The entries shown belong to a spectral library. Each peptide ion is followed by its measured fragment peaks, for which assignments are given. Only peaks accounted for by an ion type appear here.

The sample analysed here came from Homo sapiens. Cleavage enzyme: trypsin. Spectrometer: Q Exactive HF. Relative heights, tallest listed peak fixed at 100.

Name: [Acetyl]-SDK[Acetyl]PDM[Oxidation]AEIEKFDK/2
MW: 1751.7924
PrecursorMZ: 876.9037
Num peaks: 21
126.092 100 imm(K(ac)-NH3)
129.102 12 y1-H2O
147.114 10 y1
262.140 15 y2
360.124 15 PDM[Oxidation] internal
397.172 10 b3-H2O
409.210 12 y3
415.183 15 b3
431.159 8 PDM[Oxidation]A internal
537.300 17 y4
560.205 12 PDM[Oxidation]AE internal
637.818 12 y11-CH4SO++
638.319 13 y11-CH4SO++ isotope
666.345 15 y5
669.819 35 y11++
673.286 8 PDM[Oxidation]AEI internal
779.438 8 y6
908.474 8 y7
979.505 14 y8
1126.543 8 y9
1338.632 33 y11
Match probability: 0.99

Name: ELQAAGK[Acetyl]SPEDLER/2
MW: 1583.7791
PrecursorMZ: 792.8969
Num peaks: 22
126.092 21 imm(K(ac)-NH3)
129.066 6 AG internal
172.109 6 QA-CO internal
175.119 13 y1
200.103 8 QA internal
215.138 29 a2
225.124 11 b2-H2O
242.149 8 LQ internal
243.134 7 b2
353.182 73 b3-H2O
371.192 21 b3
417.246 25 y3
424.219 25 b4-H2O
442.228 8 b4
495.256 12 b5-H2O
532.273 14 y4
758.366 48 y6
845.399 61 y7
1015.507 16 y8
1072.527 100 y9
1143.555 52 y10
1214.590 49 y11
Match probability: 0.99

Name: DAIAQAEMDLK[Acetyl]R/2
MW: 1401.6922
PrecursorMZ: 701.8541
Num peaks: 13
126.091 24 imm(K(ac)-NH3)
175.118 31 y1
187.072 62 b2
300.156 75 b3
371.189 25 b4
458.310 68 y3
573.336 28 y4
704.374 46 y5
833.412 49 y6
904.454 100 y7
1015.484 24 y8-NH3
1032.518 58 y8
1103.547 73 y9
Match probability: 0.99